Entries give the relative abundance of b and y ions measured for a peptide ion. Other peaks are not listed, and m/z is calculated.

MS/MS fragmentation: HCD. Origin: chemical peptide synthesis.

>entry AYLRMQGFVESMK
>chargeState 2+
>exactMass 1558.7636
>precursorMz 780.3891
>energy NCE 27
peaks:
Mz=147.113 RelativeIntensity=87 label=y1
Mz=278.153 RelativeIntensity=62 label=y2
Mz=365.185 RelativeIntensity=100 label=y3
Mz=494.228 RelativeIntensity=37 label=y4
Mz=504.293 RelativeIntensity=11 label=b4
Mz=797.386 RelativeIntensity=13 label=y7
Mz=967.482 RelativeIntensity=19 label=b8
Mz=1066.550 RelativeIntensity=16 label=b9
Mz=1195.593 RelativeIntensity=18 label=b10
Mz=1282.625 RelativeIntensity=15 label=b11

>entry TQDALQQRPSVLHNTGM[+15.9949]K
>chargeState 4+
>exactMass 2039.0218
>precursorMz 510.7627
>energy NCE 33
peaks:
Mz=147.113 RelativeIntensity=23 label=y1
Mz=230.114 RelativeIntensity=76 label=b2
Mz=294.148 RelativeIntensity=4 label=y2
Mz=345.140 RelativeIntensity=15 label=b3
Mz=351.170 RelativeIntensity=9 label=y3
Mz=352.163 RelativeIntensity=39 label=y6++
Mz=408.705 RelativeIntensity=14 label=y7++
Mz=416.178 RelativeIntensity=3 label=b4
Mz=419.224 RelativeIntensity=3 label=y11+++
Mz=452.217 RelativeIntensity=17 label=y4
Mz=458.239 RelativeIntensity=3 label=y8++
Mz=461.910 RelativeIntensity=11 label=y12+++
Mz=471.244 RelativeIntensity=5 label=b8++
Mz=501.755 RelativeIntensity=2 label=y9++
Mz=504.596 RelativeIntensity=28 label=y13+++
Mz=529.262 RelativeIntensity=3 label=b5
Mz=542.291 RelativeIntensity=48 label=y14+++
Mz=550.282 RelativeIntensity=11 label=y10++
Mz=563.286 RelativeIntensity=3 label=b10++
Mz=565.970 RelativeIntensity=35 label=y15+++
Mz=582.968 RelativeIntensity=27 label=b16+++
Mz=604.312 RelativeIntensity=100 label=y16+++
Mz=628.332 RelativeIntensity=14 label=y11++
Mz=646.999 RelativeIntensity=3 label=y17+++
Mz=692.362 RelativeIntensity=37 label=y12++
Mz=703.319 RelativeIntensity=33 label=y6
Mz=756.391 RelativeIntensity=55 label=y13++
Mz=812.933 RelativeIntensity=25 label=y14++
Mz=816.403 RelativeIntensity=12 label=y7
Mz=848.452 RelativeIntensity=6 label=y15++
Mz=873.948 RelativeIntensity=2 label=b16++
Mz=905.965 RelativeIntensity=2 label=y16++
Mz=1099.556 RelativeIntensity=5 label=y10

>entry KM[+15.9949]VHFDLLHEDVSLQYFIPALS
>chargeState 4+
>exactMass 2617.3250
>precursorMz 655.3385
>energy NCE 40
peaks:
Mz=106.050 RelativeIntensity=59 label=y1
Mz=110.071 RelativeIntensity=100 label=immonium H
Mz=219.134 RelativeIntensity=28 label=y2
Mz=387.224 RelativeIntensity=35 label=y4
Mz=461.224 RelativeIntensity=10 label=b11+++
Mz=569.297 RelativeIntensity=7 label=b9++
Mz=633.819 RelativeIntensity=14 label=b10++
Mz=659.333 RelativeIntensity=16 label=b5
Mz=691.332 RelativeIntensity=29 label=b11++
Mz=740.866 RelativeIntensity=24 label=b12++
Mz=784.382 RelativeIntensity=34 label=b13++
Mz=840.924 RelativeIntensity=19 label=b14++
Mz=904.954 RelativeIntensity=28 label=b15++
Mz=986.485 RelativeIntensity=16 label=b16++
Mz=1000.528 RelativeIntensity=12 label=b8